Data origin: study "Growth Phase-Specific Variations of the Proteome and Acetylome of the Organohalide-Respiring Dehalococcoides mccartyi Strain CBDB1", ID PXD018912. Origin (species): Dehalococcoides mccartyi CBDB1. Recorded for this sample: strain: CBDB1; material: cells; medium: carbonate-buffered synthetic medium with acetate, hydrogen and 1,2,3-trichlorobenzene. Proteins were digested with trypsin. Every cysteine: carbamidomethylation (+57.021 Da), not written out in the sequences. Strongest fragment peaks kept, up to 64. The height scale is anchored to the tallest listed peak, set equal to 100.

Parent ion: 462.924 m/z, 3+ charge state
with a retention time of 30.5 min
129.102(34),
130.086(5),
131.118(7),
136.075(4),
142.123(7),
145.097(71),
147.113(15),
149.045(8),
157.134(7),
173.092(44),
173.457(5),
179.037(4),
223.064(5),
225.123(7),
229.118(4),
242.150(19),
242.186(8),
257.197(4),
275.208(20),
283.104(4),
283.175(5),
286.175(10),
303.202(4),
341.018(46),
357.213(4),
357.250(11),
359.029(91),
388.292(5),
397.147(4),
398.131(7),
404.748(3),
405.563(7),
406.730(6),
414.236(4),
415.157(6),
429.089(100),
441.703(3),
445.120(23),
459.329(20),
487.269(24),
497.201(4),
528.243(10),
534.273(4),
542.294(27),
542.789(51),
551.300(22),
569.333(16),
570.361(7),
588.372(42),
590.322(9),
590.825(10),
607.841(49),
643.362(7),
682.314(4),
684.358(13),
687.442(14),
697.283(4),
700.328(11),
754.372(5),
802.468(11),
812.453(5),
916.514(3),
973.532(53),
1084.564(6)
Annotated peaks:
ion	m/z
y1+ +K	147.113
y2+ +K	275.208
y3+ +I	388.292
y4+ +A	459.329
y5+ +E	588.372
y6+ +V	687.442
y7+ +D	802.468
y8+ +N	916.514
y9+ +G	973.532
y9++	487.269
y10++ +Q	551.300
y11++ +L	607.841
y11+++	405.563
y12++ +A	643.362
b2+ +TA	173.092
b3+ +L	286.175
b4+ +Q	414.236
b7+ +GND	700.328
y1-H2O+	129.102
y1-NH3+	130.086
y2-H2O+	257.197
y5-H2O+	570.361
y10-NH3+	1084.564
y10-H2O++	542.294
y10-NH3++	542.789
b7-H2O+	682.314
a2+	145.097
internal-VE	229.118
internal-LQ	242.150
internal-IK	242.186
internal-QGND	415.157
First choice: TALQGNDVEAIKK (confidence 99%)
PTMs: none | Chemical formula: C59H103N17O21 | Monoisotopic mass: 1385.7514 Da | Explained intensity: 58% | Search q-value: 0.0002 | Protein: Chaperone protein DnaK (dnaK, Q3ZYV1) | Residues: 574-586 | Precursor neutral mass: 1385.750 Da